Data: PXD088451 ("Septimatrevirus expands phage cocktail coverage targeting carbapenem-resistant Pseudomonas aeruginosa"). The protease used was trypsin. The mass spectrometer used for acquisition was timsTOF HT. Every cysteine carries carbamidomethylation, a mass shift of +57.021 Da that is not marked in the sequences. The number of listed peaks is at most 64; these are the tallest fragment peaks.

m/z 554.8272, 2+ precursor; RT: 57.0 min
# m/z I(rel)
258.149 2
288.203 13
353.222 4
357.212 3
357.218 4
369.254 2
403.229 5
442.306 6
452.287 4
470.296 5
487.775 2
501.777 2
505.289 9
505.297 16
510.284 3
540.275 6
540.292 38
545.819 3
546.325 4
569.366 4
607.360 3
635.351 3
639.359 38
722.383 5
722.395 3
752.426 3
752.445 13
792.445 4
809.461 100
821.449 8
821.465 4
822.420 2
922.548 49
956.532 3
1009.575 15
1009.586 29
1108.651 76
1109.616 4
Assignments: 288.203 (y2), 403.229 (y3), 540.292 (y4), 639.359 (y5), 752.445 (y6), 809.461 (y7), 922.548 (y8), 1009.575 (y9), 505.289 (y9^2), 357.212 (b4), 470.296 (b5), 569.366 (b6), 821.449 (b8), 792.445 (y7-NH3), 452.287 (b5-H2O), 545.819 (precursor-H2O^2), 1108.651 (precursor)
Peptide: VSLGLVHDLR, probability 99%
Calculated mass: 1107.6400 Da | Error: -0.2 ppm | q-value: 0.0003 | Measured neutral mass: 1107.640 Da